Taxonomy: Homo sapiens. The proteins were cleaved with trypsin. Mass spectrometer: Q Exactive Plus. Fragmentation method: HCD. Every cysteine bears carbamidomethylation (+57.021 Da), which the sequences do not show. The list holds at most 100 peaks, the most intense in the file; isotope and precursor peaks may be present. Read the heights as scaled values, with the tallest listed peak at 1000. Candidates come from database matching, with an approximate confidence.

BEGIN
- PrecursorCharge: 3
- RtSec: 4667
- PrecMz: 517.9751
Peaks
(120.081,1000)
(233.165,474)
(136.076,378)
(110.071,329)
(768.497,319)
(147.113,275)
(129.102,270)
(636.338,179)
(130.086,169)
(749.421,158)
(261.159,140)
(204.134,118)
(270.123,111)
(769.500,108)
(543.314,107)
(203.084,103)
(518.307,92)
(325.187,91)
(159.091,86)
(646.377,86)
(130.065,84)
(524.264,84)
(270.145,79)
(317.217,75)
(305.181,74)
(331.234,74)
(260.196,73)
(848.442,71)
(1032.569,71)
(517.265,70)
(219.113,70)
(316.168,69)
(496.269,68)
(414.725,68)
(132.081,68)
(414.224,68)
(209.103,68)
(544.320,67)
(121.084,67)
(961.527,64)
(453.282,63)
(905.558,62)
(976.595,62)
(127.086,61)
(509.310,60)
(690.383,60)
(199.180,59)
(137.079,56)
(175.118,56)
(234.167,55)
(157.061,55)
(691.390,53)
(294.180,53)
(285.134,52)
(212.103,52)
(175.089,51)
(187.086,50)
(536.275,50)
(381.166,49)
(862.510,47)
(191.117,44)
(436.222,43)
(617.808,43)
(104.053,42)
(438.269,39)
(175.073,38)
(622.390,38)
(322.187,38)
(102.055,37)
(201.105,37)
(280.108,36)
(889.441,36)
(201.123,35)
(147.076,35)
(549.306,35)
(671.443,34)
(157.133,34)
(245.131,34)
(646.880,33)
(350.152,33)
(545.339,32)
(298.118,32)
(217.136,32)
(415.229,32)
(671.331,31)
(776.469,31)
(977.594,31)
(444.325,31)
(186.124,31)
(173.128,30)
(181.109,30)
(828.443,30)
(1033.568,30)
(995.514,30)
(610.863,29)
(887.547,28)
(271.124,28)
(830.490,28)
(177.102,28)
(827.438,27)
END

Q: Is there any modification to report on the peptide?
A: Modifications to report: none.

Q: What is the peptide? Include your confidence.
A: LFAMLAHPNIIALK, probability 0.99

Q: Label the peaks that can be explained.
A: 104.053 = imm(M) | 110.071 = imm(H) | 120.081 = imm(F) | 121.084 = imm(F) iso1 | 129.102 = y_1-H2O | 130.086 = y_1-NH3 | 147.113 = y_1 | 175.089 = int AM-CO | 181.109 = int AH-CO | 191.117 = int FA-CO | 203.084 = int AM | 209.103 = int AH | 212.103 = int PN | 217.136 = int ML-CO | 219.113 = int FA | 233.165 = a_2 | 234.167 = a_2 iso1 | 245.131 = int ML | 260.196 = y_2 | 261.159 = b_2 | 316.168 = int AML | 322.187 = int LAH | 325.187 = int PNI | 331.234 = y_3 | 350.152 = int FAM | 438.269 = int PNII | 453.282 = y_8++ | 509.310 = int PNIIA | 545.339 = y_10++ | 610.863 = y_11++ | 622.390 = int PNIIAL | 646.377 = y_12++ | 646.880 = y_12++ iso1 | 671.443 = y_6 | 768.497 = y_7 | 769.500 = y_7 iso1 | 905.558 = y_8 | 976.595 = y_9 | 977.594 = y_9 iso1 | 995.514 = b_9
Probably mixed in: SSLLSLMTGK (2+), giving 204.134 = y_2 | 305.181 = y_3 | 436.222 = y_4 | 549.306 = y_5 | 636.338 = y_6 | 749.421 = y_7 | 862.510 = y_8